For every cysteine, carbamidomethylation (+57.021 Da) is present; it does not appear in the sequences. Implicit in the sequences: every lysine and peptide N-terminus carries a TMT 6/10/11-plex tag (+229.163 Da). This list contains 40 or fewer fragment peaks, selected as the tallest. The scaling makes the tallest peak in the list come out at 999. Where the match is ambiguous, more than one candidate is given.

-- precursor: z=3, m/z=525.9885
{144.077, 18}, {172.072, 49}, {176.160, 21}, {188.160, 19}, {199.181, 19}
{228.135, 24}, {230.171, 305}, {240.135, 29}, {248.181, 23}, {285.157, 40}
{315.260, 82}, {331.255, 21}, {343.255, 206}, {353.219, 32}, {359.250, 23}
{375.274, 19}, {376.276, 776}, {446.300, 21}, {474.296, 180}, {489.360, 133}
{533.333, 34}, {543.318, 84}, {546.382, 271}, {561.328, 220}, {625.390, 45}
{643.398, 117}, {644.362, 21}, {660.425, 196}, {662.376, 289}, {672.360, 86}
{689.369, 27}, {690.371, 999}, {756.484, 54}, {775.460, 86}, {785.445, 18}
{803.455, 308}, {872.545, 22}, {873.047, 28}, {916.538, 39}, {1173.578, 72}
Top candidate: LMSEILNGIK, probability 99%
Formula: C65[13C]8H128N14[15N]2O19S
Calculated mass: 1574.9471 Da
Mass error: -2.2 ppm
Backbone bonds with an ion: 9 of 9
Protein match: ATP-binding cassette sub-family C member 3 (ABCC3, O15438)
Position in protein: 490-499
Species: Homo sapiens
Neutral mass: 1574.944 Da
Explained peaks: y1 376.276; y2 489.360; y3 546.382; y4 660.425; b1 343.255; b2 474.296; b3 561.328; b4 690.371; b5 803.455; b6 916.538; y1-NH3 359.250; y4-NH3 643.398; y5-NH3 756.484; b3-H2O 543.318; b4-H2O 672.360; b5-H2O 785.445; a1 315.260; a2 446.300; a3 533.333; a4 662.376; a5 775.460; int(NG-CO) 144.077; int(NG) 172.072; int(LN) 228.135; int(LNG) 285.157; cleaved tag 230.171

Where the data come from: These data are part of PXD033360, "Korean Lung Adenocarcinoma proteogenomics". Species of origin: Homo sapiens. Sample conditions: material: lung tissue; clinical group: never-smoker lung adenocarcinoma without EGFR or ALK alteration; extract: tryptic peptides, high-pH reversed-phase fraction, global proteome; fraction: 1. For digestion, trypsin was used. Acquisition details: instrument Q Exactive, fragmentation HCD.